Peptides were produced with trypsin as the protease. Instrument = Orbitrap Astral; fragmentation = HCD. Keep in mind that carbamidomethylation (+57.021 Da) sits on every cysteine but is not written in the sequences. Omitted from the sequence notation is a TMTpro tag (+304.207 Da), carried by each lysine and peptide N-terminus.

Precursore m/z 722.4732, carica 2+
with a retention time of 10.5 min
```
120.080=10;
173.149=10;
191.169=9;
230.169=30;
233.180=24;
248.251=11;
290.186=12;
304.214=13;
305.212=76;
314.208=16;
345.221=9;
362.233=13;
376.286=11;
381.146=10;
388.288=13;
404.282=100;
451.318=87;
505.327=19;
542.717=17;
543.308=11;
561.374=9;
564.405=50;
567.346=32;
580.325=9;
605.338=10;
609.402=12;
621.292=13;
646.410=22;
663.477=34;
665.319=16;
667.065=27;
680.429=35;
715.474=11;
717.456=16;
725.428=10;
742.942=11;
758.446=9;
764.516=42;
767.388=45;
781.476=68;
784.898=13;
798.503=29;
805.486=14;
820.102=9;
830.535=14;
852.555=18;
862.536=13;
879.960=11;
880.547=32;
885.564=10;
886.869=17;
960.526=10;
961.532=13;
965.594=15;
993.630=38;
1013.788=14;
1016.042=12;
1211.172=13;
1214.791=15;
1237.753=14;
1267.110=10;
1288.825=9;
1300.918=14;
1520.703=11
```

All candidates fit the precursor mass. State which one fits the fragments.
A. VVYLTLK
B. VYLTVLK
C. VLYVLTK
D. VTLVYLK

It's B: VYLTVLK. The number of matched b and y ions is 5 for A, 10 for B, 5 for C and 6 for D.

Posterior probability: 99%
Assignments:
305.212 tag ion
314.208 internal LTV
376.286 a(1)
404.282 b(1)
451.318 y(1)
564.405 y(2)
567.346 b(2)
663.477 y(3)
680.429 b(3)
764.516 y(4)
781.476 b(4)
852.555 a(5)
862.536 b(5)-H2O
880.547 b(5)
993.630 b(6)